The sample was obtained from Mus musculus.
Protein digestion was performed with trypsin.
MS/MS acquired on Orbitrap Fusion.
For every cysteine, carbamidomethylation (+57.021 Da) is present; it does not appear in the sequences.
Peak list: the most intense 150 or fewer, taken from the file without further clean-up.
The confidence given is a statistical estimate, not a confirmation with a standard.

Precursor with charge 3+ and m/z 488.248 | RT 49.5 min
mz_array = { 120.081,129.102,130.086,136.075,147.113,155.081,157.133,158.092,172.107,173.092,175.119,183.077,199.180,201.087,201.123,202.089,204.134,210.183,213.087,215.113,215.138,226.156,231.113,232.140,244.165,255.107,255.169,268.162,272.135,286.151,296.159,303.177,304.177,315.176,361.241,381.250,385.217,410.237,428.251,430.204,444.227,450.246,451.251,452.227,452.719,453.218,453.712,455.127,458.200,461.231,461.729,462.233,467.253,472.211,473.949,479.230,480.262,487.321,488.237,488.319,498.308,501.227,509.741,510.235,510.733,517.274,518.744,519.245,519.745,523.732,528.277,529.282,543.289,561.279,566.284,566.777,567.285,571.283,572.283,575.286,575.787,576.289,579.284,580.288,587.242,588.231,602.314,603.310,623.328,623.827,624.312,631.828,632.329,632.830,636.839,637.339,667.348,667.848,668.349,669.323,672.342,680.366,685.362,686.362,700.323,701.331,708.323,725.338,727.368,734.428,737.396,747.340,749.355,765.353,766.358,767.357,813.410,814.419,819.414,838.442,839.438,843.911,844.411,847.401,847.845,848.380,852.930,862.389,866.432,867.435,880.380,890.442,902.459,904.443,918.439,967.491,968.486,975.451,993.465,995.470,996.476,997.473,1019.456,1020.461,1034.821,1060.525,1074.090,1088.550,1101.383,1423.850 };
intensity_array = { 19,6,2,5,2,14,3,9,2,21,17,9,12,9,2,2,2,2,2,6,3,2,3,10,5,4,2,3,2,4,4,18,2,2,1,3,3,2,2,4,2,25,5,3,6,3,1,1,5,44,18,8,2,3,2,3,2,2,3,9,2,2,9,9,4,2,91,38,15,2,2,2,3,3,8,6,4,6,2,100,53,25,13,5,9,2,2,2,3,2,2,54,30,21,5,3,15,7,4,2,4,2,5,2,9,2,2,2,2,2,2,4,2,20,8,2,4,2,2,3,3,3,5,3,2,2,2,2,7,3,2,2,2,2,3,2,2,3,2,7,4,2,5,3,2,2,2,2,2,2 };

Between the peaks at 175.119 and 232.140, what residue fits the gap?
Gap: 57.021 | Match: glycine (G) | Residue mass: 57.021

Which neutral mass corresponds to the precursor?
1461.722 Da, the result of (m/z minus 1.00728) times 3.

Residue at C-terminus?
Arginine, written R.

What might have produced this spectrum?
1. EALIDRGEEFAGR - 0.99

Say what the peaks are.
575.286 -> y10 2+, 518.744 -> y9 2+, 631.828 -> y11 2+, 575.787 -> y10 2+ M+1, 461.231 -> y8 2+, 519.245 -> y9 2+ M+1, 632.329 -> y11 2+ M+1, 450.246 -> y4, 576.289 -> y10 2+ M+2, 632.830 -> y11 2+ M+2, 173.092 -> a2, 765.353 -> y7, 120.081 -> immonium F, 303.177 -> y3, 461.729 -> y8 2+ M+1, 175.119 -> y1, 667.348 -> y12 2+, 519.745 -> y9 2+ M+2, 579.284 -> y5, 232.140 -> y2, 183.077 -> b2-H2O, 510.235 -> y9-NH3 2+, 509.741 -> y9-H2O 2+, 158.092 -> y1-NH3, 201.087 -> b2, 566.284 -> y10-H2O 2+, 462.233 -> y8 2+ M+2, 766.358 -> y7 M+1, 667.848 -> y12 2+ M+1, 995.470 -> b9-H2O, 866.432 -> b8-H2O, 566.777 -> y10-NH3 2+, 215.113 -> y2-NH3, 452.719 -> y8-NH3 2+, 1019.456 -> y9-NH3, 580.288 -> y5 M+1, 451.251 -> y4 M+1, 458.200 -> DRGE internal, 668.349 -> y12 2+ M+2, 286.151 -> y3-NH3, 296.159 -> b3-H2O, 996.476 -> b9-H2O M+1, 747.340 -> y7-H2O, 510.733 -> y9-NH3 2+ M+1, 867.435 -> b8-H2O M+1, 1020.461 -> y9-NH3 M+1, 385.217 -> IDR internal, 561.279 -> y5-H2O, 453.218 -> y8-NH3 2+ M+1, 472.211 -> RGEE internal, 452.227 -> y8-H2O 2+, 737.396 -> b7-H2O, 767.357 -> y7 M+2, 272.135 -> DR internal, 680.366 -> b6-H2O, 202.089 -> b2 M+1, 997.473 -> b9-H2O M+2

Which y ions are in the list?
y1, y2, y3, y4, y5, y7, y8, y9, y10, y11 and y12.